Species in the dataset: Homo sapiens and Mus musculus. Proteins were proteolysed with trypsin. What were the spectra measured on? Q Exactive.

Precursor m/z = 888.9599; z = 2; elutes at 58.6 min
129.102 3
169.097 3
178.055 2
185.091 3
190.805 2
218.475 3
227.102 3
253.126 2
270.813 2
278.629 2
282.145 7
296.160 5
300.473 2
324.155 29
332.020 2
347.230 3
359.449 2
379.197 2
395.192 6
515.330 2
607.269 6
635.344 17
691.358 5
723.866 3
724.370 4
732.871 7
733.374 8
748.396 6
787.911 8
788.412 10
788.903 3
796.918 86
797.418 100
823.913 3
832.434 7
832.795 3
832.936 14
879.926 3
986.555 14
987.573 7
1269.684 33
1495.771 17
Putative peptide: (ac)-AAPPEPGEPEERKSLK 0.90
Modified residues: acetylation on the N-terminus
Chemical formula: C77H125N21O27
Mass error: -0.1 ppm
Share of listed intensity explained: 82%
Protein: Cytochrome c oxidase assembly protein COX20, mitochondrial (COX20, Q5RI15)
Measured neutral mass: 1775.905 Da
Order not fixed by the main ion series: P6-E8, P9-K13, S14-K16
Matched peaks:
347.230	y3
986.555	y8
1269.684	y11
635.344	y11(2+)
1495.771	y13
748.396	y13(2+)
796.918	y14(2+)
832.434	y15(2+)
185.091	b2
282.145	b3
379.197	b4
129.102	y1-H2O
691.358	y12-NH3(2+)
787.911	y14-H2O(2+)
788.412	y14-NH3(2+)
823.913	y15-NH3(2+)
169.097	int AP
227.102	int PE
324.155	int PPE
395.192	int APPE
607.269	int PPEPGE
797.418	y14(2+) isotope